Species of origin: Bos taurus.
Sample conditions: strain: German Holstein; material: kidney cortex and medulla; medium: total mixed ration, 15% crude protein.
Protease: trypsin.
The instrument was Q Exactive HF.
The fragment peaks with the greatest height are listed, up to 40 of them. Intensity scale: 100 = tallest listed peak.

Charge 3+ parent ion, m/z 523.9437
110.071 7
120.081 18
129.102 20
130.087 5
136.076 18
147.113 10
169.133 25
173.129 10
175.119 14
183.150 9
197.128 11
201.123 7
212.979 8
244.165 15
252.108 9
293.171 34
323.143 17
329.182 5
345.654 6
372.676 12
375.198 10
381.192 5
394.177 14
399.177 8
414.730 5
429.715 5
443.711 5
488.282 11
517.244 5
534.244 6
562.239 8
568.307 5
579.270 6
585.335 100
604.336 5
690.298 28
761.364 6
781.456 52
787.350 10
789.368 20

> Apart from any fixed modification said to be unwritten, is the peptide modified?
Nope.

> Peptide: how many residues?
Residues: 14.

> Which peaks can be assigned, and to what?
110.071 is immonium H, 120.081 is immonium F, 136.076 is immonium Y, 169.133 is int VP-CO, 175.119 is y1, 197.128 is int VP, 252.108 is b3, 293.171 is y5²⁺, 345.654 is b6²⁺, 375.198 is y3, 399.177 is b4, 443.711 is b8²⁺, 488.282 is y4, 534.244 is a5, 562.239 is b5, 568.307 is y5-NH3, 585.335 is y5, 690.298 is b6, 781.456 is y7, 789.368 is b7

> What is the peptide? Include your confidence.
GGHFYQVPVPLAER
Certainty: 99%

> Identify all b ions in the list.
b3, b4, b5, b6, b7 and b8.

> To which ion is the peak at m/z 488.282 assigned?
The annotation at m/z 488.282 is y4, which stands for the last 4 residues (LAER), charge 1+.

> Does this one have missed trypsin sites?
No missed sites.

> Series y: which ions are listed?
y1, y3, y4, y5 and y7.